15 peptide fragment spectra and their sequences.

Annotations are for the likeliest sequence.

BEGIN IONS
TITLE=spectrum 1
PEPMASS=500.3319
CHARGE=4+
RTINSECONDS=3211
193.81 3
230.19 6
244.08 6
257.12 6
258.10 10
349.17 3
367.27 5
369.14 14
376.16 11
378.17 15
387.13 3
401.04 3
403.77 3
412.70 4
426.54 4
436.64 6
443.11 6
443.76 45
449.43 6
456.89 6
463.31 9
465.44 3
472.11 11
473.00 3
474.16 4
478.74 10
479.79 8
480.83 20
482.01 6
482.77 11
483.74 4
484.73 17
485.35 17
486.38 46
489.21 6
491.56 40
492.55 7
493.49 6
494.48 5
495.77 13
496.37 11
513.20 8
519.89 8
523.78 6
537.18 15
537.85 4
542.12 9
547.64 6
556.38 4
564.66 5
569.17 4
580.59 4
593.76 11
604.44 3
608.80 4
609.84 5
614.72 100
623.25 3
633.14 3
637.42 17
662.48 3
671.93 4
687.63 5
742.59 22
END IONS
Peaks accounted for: 258.10 -> b2++; 376.16 -> y1+; 463.31 -> b6++ or y8+++; 480.83 -> y4++; 537.18 -> y5++; 593.76 -> y6++; 637.42 -> y7++; 742.59 -> y9++
Likeliest peptide: [+229.1629]-REPLSLINLK[+229.1629]K[+229.1629]
Assignment confidence: almost certain
PTMs: a TMT 6/10/11-plex tag on the N-terminus, a TMT 6/10/11-plex tag on K10 and a TMT 6/10/11-plex tag on K11; Elemental formula: C83[13C]12H167N20[15N]3O22; Precursor mass error: +0.8 ppm; Intensity explained: 17%; Taxon: Mus musculus

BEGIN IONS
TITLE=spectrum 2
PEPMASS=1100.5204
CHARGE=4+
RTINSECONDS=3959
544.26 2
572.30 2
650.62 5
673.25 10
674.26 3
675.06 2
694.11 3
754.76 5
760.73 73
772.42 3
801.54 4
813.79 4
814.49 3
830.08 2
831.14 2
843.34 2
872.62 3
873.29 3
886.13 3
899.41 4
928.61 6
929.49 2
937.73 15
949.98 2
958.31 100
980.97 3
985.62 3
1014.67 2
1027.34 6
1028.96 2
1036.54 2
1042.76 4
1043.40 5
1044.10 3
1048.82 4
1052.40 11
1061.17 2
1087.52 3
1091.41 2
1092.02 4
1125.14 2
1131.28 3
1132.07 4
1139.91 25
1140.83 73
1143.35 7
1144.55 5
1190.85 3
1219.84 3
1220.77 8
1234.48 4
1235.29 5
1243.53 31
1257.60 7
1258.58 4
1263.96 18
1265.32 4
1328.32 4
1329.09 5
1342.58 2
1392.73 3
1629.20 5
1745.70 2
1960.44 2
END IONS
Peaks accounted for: 544.26 -> b3+; 572.30 -> y9++; 673.25 -> b4+; 674.26 -> b4+ isotope; 760.73 -> y21+++; 899.41 -> b6+; 937.73 -> b16++; 958.31 -> y17++; 1027.34 -> b8+; 1139.91 -> y21++; 1243.53 -> b22++; 1257.60 -> b10+; 1258.58 -> b10+ isotope; 1263.96 -> y23++; 1328.32 -> y24++
Likeliest peptide: [+229.1629]-QGEEPEGATESTGNQESC[+57.0215]PPGIPDTGSASRPDTPGTAQK[+229.1629]
Assignment confidence: almost certain
PTMs: a TMT 6/10/11-plex tag on the N-terminus, carbamidomethylation on C18 and a TMT 6/10/11-plex tag on K39; Elemental formula: C174[13C]8H290N50[15N]2O72S; Precursor mass error: -0.8 ppm; Intensity explained: 55%; Taxon: Mus musculus

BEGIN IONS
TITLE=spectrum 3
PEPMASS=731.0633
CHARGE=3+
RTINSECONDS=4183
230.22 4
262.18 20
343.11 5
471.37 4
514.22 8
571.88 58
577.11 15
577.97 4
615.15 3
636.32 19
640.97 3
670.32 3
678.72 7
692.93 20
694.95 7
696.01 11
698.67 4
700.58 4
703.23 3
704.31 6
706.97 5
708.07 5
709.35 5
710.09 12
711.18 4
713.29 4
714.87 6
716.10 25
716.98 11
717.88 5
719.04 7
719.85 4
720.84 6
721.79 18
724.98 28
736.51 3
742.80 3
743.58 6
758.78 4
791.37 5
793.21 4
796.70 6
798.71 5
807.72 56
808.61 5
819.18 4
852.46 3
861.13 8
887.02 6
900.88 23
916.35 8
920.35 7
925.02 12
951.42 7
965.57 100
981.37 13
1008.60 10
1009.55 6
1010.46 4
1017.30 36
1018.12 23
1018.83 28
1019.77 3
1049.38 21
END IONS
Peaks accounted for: 262.18 -> y2+; 343.11 -> b1+; 471.37 -> b2+; 571.88 -> b6++; 577.11 -> y4+; 577.97 -> y4+ isotope; 636.32 -> b7++; 670.32 -> b4+; 692.93 -> b8++; 724.98 -> parent-H2O+++; 743.58 -> b9++; 807.72 -> b10++ or y6+; 861.13 -> y12++; 900.88 -> b11++; 920.35 -> y7+; 925.02 -> y13++; 965.57 -> b12++; 1049.38 -> y8+
Likeliest peptide: [+229.1629]-LQQAK[+229.1629]DEITEWESR
Assignment confidence: almost certain
PTMs: a TMT 6/10/11-plex tag on the N-terminus and a TMT 6/10/11-plex tag on K5; Elemental formula: C90[13C]8H157N23[15N]2O31; Precursor mass error: -0.3 ppm; Intensity explained: 53%; Taxon: Mus musculus

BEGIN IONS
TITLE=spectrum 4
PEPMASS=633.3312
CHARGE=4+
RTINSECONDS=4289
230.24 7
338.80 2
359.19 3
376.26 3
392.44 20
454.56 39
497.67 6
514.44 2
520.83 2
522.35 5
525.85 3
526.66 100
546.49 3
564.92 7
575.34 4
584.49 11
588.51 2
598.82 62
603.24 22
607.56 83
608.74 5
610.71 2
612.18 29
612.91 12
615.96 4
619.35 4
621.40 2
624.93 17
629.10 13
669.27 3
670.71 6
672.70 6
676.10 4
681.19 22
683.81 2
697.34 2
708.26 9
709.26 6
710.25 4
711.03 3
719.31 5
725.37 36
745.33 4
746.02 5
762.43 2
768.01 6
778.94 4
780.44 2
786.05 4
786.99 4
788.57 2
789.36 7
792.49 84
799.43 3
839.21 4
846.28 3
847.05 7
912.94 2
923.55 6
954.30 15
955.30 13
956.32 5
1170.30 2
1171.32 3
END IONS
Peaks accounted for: 359.19 -> b1+; 376.26 -> y1+; 454.56 -> y8+++; 526.66 -> y10+++; 629.10 -> parent-H2O++++; 681.19 -> y8++; 708.26 -> b3+; 954.30 -> b5+
Likeliest peptide: [+229.1629]-EYWMDSEGEMK[+229.1629]PGRK[+229.1629]
Assignment confidence: almost certain
PTMs: a TMT 6/10/11-plex tag on the N-terminus, a TMT 6/10/11-plex tag on K11 and a TMT 6/10/11-plex tag on K15; Elemental formula: C103[13C]12H179N24[15N]3O32S2; Precursor mass error: -0.3 ppm; Intensity explained: 27%; Taxon: Mus musculus

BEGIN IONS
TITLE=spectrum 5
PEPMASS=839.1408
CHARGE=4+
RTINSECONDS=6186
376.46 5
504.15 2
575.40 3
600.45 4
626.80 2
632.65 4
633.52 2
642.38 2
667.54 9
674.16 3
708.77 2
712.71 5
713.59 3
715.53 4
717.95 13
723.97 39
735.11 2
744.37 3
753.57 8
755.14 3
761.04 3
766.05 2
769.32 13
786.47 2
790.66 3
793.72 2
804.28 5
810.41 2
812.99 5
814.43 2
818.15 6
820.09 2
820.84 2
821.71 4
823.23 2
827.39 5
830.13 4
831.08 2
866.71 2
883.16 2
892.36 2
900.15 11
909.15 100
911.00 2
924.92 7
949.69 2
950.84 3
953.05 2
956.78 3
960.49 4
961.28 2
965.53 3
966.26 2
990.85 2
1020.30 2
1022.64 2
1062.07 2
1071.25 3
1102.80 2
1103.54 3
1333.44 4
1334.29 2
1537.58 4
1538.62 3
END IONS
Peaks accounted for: 376.46 -> y1+; 504.15 -> y2+; 674.16 -> b4+; 715.53 -> y4-H2O+; 717.95 -> y10++; 753.57 -> y11++; 769.32 -> b11++; 818.15 -> b12++; 892.36 -> b6+; 900.15 -> y14-H2O++; 909.15 -> y14++; 924.92 -> b14++; 965.53 -> y15++; 1537.58 -> b11+; 1538.62 -> b11+ isotope
Likeliest peptide: [+229.1629]-SPEMSMQEDC[+57.0215]IPDVAPMQTDEQTQK[+229.1629]
Assignment confidence: highly likely
PTMs: a TMT 6/10/11-plex tag on the N-terminus, carbamidomethylation on C10 and a TMT 6/10/11-plex tag on K25; Elemental formula: C132[13C]8H227N33[15N]2O51S4; Precursor mass error: +0.1 ppm; Intensity explained: 51%; Taxon: Mus musculus

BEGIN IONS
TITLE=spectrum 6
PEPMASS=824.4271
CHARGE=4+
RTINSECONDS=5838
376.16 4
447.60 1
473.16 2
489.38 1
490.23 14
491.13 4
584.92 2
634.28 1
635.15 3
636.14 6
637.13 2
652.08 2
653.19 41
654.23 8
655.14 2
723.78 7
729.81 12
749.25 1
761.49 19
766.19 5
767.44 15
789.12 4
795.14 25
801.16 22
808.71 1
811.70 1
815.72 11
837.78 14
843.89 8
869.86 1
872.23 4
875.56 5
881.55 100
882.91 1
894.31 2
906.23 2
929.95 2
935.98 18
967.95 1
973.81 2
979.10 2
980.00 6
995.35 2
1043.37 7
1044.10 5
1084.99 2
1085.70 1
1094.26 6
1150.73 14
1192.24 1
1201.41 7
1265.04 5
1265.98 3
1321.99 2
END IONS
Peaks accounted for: 376.16 -> y1+; 473.16 -> y2-NH3+; 490.23 -> y2+; 491.13 -> y2+ isotope; 635.15 -> y3-H2O+; 636.14 -> y3-NH3+; 637.13 -> y3-NH3+ isotope; 653.19 -> y3+; 654.23 -> y3+ isotope; 766.19 -> y4+; 837.78 -> y12-H2O++; 881.55 -> b21+++; 1043.37 -> b16++; 1084.99 -> b17-H2O++; 1150.73 -> b18++; 1265.04 -> b20++
Likeliest peptide: [+229.1629]-AYNYVAQEVDGYHAFQTLTQIYNK[+229.1629]
Assignment confidence: highly likely
PTMs: a TMT 6/10/11-plex tag on the N-terminus and a TMT 6/10/11-plex tag on K24; Elemental formula: C146[13C]8H226N34[15N]2O44; Precursor mass error: +0.9 ppm; Intensity explained: 53%; Taxon: Mus musculus

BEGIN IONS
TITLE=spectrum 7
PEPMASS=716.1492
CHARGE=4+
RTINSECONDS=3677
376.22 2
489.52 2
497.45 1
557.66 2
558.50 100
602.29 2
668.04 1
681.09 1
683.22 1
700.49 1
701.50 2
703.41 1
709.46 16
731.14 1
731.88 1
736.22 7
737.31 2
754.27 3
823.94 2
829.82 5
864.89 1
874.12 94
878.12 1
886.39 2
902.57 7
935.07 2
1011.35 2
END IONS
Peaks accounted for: 489.52 -> y2+; 558.50 -> y7++; 709.46 -> y16+++; 736.22 -> b4+; 737.31 -> b4+ isotope; 754.27 -> b17+++; 874.12 -> b13++; 886.39 -> y13++
Likeliest peptide: [+229.1629]-YTLETRPNQEGIDVREELLK[+229.1629]
Assignment confidence: almost certain
PTMs: a TMT 6/10/11-plex tag on the N-terminus and a TMT 6/10/11-plex tag on K20; Elemental formula: C120[13C]8H211N31[15N]2O40; Precursor mass error: -0.8 ppm; Intensity explained: 86%; Taxon: Mus musculus

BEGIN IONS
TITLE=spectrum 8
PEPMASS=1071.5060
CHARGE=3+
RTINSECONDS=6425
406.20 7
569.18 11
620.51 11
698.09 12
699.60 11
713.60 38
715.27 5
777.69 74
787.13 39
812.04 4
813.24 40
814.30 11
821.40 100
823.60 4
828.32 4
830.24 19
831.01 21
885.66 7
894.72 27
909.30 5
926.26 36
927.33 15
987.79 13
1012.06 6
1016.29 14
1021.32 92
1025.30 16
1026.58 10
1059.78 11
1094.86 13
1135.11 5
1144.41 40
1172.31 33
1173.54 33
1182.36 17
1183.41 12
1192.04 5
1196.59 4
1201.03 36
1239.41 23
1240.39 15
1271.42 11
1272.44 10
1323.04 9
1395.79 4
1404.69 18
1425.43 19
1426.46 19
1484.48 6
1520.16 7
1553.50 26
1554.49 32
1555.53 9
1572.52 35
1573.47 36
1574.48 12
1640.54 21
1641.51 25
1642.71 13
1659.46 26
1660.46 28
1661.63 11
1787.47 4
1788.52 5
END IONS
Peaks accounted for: 569.18 -> y4+; 698.09 -> y5+; 777.69 -> y13++; 813.24 -> y6+; 814.30 -> y6+ isotope; 830.24 -> b12++; 894.72 -> y15++; 909.30 -> b6+; 926.26 -> y7+; 927.33 -> y7+ isotope; 987.79 -> y16++; 1012.06 -> b16-H2O++; 1016.29 -> y17++; 1021.32 -> b16++; 1025.30 -> y8+; 1094.86 -> b17++; 1135.11 -> b18-H2O++; 1144.41 -> b18++; 1172.31 -> y9+; 1182.36 -> b8+; 1183.41 -> b8+ isotope; 1201.03 -> b19++; 1239.41 -> b9+; 1240.39 -> b9+ isotope; 1271.42 -> y10+; 1272.44 -> y10+ isotope; 1323.04 -> b21++; 1425.43 -> b10+; 1426.46 -> b10+ isotope; 1484.48 -> b23++; 1553.50 -> y13+; 1554.49 -> b11-H2O+; 1572.52 -> b11+; 1573.47 -> b11+ isotope; 1640.54 -> y14+; 1641.51 -> b12-H2O+; 1659.46 -> b12+; 1660.46 -> b12+ isotope
Likeliest peptide: [+229.1629]-LNDSYSC[+57.0215]LGWFSPGQVFVLDEYC[+57.0215]AR
Assignment confidence: almost certain
PTMs: a TMT 6/10/11-plex tag on the N-terminus, carbamidomethylation on C7 and carbamidomethylation on C23; Elemental formula: C142[13C]4H211N34[15N]O43S2; Precursor mass error: +0.5 ppm; Intensity explained: 69%

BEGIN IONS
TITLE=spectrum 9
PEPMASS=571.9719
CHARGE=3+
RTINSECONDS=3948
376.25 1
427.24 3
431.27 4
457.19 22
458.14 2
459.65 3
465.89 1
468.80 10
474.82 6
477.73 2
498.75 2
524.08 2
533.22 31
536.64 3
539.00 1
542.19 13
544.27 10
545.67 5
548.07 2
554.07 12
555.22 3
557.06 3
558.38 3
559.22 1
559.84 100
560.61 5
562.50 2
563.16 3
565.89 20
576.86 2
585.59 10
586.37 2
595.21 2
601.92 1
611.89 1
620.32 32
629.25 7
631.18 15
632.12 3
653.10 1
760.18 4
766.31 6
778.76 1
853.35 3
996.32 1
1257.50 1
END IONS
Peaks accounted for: 431.27 -> y8++; 457.19 -> y4+; 458.14 -> y4+ isotope; 468.80 -> b6-H2O++; 474.82 -> y9++; 533.22 -> b7-H2O++; 542.19 -> b7++; 544.27 -> y5+; 565.89 -> parent-H2O+++; 585.59 -> b8++; 620.32 -> b9-H2O++; 629.25 -> b9++; 631.18 -> y6+; 632.12 -> y6+ isotope; 760.18 -> y7+; 766.31 -> b4+; 853.35 -> b5+; 1257.50 -> b9+
Likeliest peptide: [+229.1629]-IYFLSTESSPQGR
Assignment confidence: almost certain
PTMs: a TMT 6/10/11-plex tag on the N-terminus; Elemental formula: C74[13C]4H121N18[15N]O24; Precursor mass error: +0.1 ppm; Intensity explained: 54%; Taxon: Mus musculus

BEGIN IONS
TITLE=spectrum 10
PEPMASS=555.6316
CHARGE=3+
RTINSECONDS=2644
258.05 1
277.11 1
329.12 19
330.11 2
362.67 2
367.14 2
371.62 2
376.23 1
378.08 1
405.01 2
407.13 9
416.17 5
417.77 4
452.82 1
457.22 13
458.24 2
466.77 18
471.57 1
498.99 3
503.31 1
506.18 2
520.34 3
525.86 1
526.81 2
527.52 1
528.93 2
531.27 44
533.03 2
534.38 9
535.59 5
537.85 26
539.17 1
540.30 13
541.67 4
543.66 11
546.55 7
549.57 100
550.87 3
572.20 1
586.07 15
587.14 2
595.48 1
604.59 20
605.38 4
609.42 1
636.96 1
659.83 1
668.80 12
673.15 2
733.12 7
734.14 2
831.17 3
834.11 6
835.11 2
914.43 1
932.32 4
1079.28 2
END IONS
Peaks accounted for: 329.12 -> y3+; 367.14 -> y6++; 407.13 -> b7-H2O++; 416.17 -> b7++; 417.77 -> y7++; 457.22 -> y4+; 458.24 -> y4+ isotope; 466.77 -> b8++; 531.27 -> b9-H2O++; 540.30 -> b9++; 549.57 -> parent-H2O+++; 586.07 -> y5+; 587.14 -> y5+ isotope; 604.59 -> b10++; 668.80 -> b11++; 733.12 -> y6+; 734.14 -> y6+ isotope; 831.17 -> b7+; 834.11 -> y7+; 835.11 -> y7+ isotope; 932.32 -> b8+; 1079.28 -> b9+
Likeliest peptide: [+229.1629]-SGVVTSATFEQPGR
Assignment confidence: almost certain
PTMs: a TMT 6/10/11-plex tag on the N-terminus; Elemental formula: C69[13C]4H118N19[15N]O24; Precursor mass error: -0.2 ppm; Intensity explained: 73%; Taxon: Mus musculus

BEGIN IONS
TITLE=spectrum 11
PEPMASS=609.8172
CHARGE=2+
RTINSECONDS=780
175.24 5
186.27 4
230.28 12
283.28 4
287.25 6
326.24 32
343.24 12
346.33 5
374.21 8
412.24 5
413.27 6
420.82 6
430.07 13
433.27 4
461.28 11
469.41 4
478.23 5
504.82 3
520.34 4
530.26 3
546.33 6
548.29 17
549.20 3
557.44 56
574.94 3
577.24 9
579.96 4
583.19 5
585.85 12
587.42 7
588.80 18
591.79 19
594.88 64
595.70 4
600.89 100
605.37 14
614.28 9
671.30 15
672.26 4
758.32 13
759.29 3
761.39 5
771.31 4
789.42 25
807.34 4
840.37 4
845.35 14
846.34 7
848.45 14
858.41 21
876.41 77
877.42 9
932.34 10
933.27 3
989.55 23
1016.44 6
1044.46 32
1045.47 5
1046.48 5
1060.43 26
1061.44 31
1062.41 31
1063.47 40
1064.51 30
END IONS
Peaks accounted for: 287.25 -> b1+; 343.24 -> y3+; 346.33 -> a2+; 374.21 -> b2+; 412.24 -> y4-H2O+; 413.27 -> y4-NH3+; 430.07 -> y4+; 433.27 -> a3+; 461.28 -> b3+; 520.34 -> a4+; 530.26 -> b4-H2O+; 548.29 -> b4+; 549.20 -> b4+ isotope; 577.24 -> a5+; 600.89 -> parent-H2O++; 605.37 -> b5+; 614.28 -> y6+; 671.30 -> y7+; 672.26 -> y7+ isotope; 758.32 -> y8+; 759.29 -> y8+ isotope; 761.39 -> a7+; 771.31 -> b7-H2O+; 789.42 -> b7+; 845.35 -> y9+; 846.34 -> y9+ isotope; 848.45 -> a8+; 858.41 -> b8-H2O+; 876.41 -> b8+; 877.42 -> b8+ isotope; 932.34 -> y10+; 933.27 -> y10+ isotope; 1016.44 -> a10+; 1044.46 -> b10+; 1045.47 -> b10+ isotope
Likeliest peptide: [+229.1629]-GSSSGPSSPAR
Assignment confidence: almost certain
PTMs: a TMT 6/10/11-plex tag on the N-terminus; Elemental formula: C46[13C]4H84N15[15N]O19; Precursor mass error: -0.4 ppm; Intensity explained: 52%; Taxon: Mus musculus

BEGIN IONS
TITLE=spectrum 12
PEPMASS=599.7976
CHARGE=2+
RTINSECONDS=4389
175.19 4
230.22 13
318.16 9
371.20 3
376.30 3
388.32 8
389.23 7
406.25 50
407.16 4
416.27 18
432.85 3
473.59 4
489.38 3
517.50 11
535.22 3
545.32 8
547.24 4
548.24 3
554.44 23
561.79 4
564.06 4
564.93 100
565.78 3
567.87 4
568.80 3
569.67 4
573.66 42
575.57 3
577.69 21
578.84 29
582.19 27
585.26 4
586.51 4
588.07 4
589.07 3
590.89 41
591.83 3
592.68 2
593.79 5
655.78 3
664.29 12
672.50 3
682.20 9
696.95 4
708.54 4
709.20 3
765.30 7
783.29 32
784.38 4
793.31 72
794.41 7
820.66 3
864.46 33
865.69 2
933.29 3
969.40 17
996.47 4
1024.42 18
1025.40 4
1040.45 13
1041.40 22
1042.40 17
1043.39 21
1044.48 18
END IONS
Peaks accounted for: 175.19 -> y1+; 318.16 -> y2-NH3+; 388.32 -> a1+; 406.25 -> y3+; 407.16 -> y3+ isotope; 416.27 -> b1+; 489.38 -> a2+; 517.50 -> b2+; 535.22 -> y4+; 590.89 -> parent-H2O++; 664.29 -> b3+; 682.20 -> y5+; 783.29 -> y6+; 784.38 -> y6+ isotope; 793.31 -> b4+; 794.41 -> b4+ isotope; 864.46 -> b5+; 996.47 -> a6+; 1024.42 -> b6+; 1025.40 -> b6+ isotope
Likeliest peptide: [+229.1629]-WTFEAC[+57.0215]R
Assignment confidence: almost certain
PTMs: a TMT 6/10/11-plex tag on the N-terminus and carbamidomethylation on C6; Elemental formula: C51[13C]4H80N13[15N]O14S; Precursor mass error: +0.2 ppm; Intensity explained: 42%; Taxon: Mus musculus

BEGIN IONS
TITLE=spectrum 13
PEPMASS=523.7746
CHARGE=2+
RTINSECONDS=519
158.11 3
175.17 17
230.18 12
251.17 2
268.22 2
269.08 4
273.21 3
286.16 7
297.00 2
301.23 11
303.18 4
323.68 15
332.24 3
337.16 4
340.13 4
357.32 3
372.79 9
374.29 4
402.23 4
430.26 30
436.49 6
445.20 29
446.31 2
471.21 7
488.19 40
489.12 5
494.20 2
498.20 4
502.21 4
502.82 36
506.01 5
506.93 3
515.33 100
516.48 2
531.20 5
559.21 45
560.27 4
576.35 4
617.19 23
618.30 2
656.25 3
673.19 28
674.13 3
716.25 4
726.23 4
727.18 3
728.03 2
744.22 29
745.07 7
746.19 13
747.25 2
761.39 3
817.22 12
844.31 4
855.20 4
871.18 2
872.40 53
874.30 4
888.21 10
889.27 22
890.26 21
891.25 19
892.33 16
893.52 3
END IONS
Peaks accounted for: 158.11 -> y1-NH3+; 175.17 -> y1+; 273.21 -> a1+; 286.16 -> y2-NH3+; 301.23 -> b1+; 303.18 -> y2+; 374.29 -> y3+; 402.23 -> a2+; 430.26 -> b2+; 471.21 -> y4-NH3+; 488.19 -> y4+; 489.12 -> y4+ isotope; 531.20 -> a3+; 559.21 -> b3+; 560.27 -> b3+ isotope; 617.19 -> y5+; 618.30 -> y5+ isotope; 656.25 -> b4-NH3+; 673.19 -> b4+; 674.13 -> b4+ isotope; 726.23 -> b5-H2O+; 744.22 -> b5+; 745.07 -> b5+ isotope; 746.19 -> y6+; 747.25 -> y6+ isotope; 872.40 -> b6+
Likeliest peptide: [+229.1629]-AEENAQR
Assignment confidence: almost certain
PTMs: a TMT 6/10/11-plex tag on the N-terminus; Elemental formula: C39[13C]4H72N13[15N]O16; Precursor mass error: -0.8 ppm; Intensity explained: 48%; Taxon: Mus musculus

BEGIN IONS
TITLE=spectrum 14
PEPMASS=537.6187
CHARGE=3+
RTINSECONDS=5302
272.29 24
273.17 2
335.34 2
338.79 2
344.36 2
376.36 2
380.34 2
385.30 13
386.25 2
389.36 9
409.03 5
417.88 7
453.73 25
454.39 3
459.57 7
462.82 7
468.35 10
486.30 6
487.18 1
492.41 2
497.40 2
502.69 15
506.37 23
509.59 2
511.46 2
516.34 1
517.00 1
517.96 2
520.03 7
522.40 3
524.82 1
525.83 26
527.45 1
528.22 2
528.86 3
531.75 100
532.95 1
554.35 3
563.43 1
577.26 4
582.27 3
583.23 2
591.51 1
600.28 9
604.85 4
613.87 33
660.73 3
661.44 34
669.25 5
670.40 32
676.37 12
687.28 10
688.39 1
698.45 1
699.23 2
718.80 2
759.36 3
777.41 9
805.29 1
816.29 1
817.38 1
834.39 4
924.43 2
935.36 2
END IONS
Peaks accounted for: 272.29 -> y2+; 385.30 -> y3+; 386.25 -> y3+ isotope; 389.36 -> b5++; 417.88 -> y7++; 453.73 -> b6-H2O++; 462.82 -> b6++; 468.35 -> y8++ or y4-H2O+; 486.30 -> y4+; 487.18 -> y4+ isotope; 497.40 -> b7-H2O++; 506.37 -> b7++; 531.75 -> parent-H2O+++; 554.35 -> b8-H2O++; 577.26 -> b3+; 582.27 -> y5-H2O+; 600.28 -> y5+; 604.85 -> b9-H2O++; 613.87 -> b9++; 661.44 -> b10-H2O++; 670.40 -> b10++; 676.37 -> b4+; 687.28 -> y6+; 688.39 -> y6+ isotope; 759.36 -> b5-H2O+; 777.41 -> b5+; 834.39 -> y7+; 924.43 -> b6+
Likeliest peptide: [+229.1629]-ESMVTFSNTLPR
Assignment confidence: almost certain
PTMs: a TMT 6/10/11-plex tag on the N-terminus; Elemental formula: C67[13C]4H116N17[15N]O22S; Precursor mass error: +0.4 ppm; Intensity explained: 77%; Taxon: Mus musculus

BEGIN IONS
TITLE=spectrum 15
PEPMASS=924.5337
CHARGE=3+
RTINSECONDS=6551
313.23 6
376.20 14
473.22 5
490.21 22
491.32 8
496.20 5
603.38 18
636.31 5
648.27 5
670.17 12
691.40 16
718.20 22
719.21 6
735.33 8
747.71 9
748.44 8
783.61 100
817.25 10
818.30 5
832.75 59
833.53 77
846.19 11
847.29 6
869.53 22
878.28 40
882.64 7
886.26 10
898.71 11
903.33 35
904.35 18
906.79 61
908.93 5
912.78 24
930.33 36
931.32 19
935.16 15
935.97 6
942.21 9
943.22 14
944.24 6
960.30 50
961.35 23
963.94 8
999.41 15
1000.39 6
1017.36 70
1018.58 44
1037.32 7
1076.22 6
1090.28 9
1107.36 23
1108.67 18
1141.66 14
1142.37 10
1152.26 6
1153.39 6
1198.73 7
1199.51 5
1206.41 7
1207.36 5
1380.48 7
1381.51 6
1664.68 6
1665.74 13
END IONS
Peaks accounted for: 376.20 -> y1+; 490.21 -> y2+; 491.32 -> y2+ isotope; 603.38 -> y3+ or y9++; 670.17 -> b6+; 691.40 -> b13++; 718.20 -> y4+; 719.21 -> y4+ isotope; 747.71 -> b14++; 783.61 -> b15++; 817.25 -> b7+; 818.30 -> b7+ isotope; 832.75 -> b16++; 846.19 -> y5+; 847.29 -> y5+ isotope; 878.28 -> y15++; 886.26 -> y6-NH3+; 903.33 -> y6+; 904.35 -> y6+ isotope; 906.79 -> b17++; 912.78 -> y16-NH3++ or y16-H2O++; 930.33 -> b8+; 931.32 -> b8+ isotope; 935.16 -> b18++; 943.22 -> y7-NH3+; 944.24 -> y7-NH3+ isotope; 960.30 -> y7+; 961.35 -> y7+ isotope; 963.94 -> b19++; 999.41 -> b9-H2O+; 1000.39 -> b9-H2O+ isotope; 1017.36 -> b9+; 1090.28 -> y8-NH3+; 1107.36 -> y8+; 1141.66 -> b22++; 1198.73 -> b23++; 1664.68 -> b16+
Likeliest peptide: [+229.1629]-IGAAGAFLSPPGLLAVFGGQDLNK[+229.1629]
Assignment confidence: almost certain
PTMs: a TMT 6/10/11-plex tag on the N-terminus and a TMT 6/10/11-plex tag on K24; Elemental formula: C123[13C]8H209N29[15N]2O34; Precursor mass error: +0.2 ppm; Intensity explained: 72%; Taxon: Mus musculus

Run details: The biological material was derived from Mus musculus. Digestion protease: trypsin. MS2 fragmentation method: CID. Fragment tolerance: 0.5 m/z.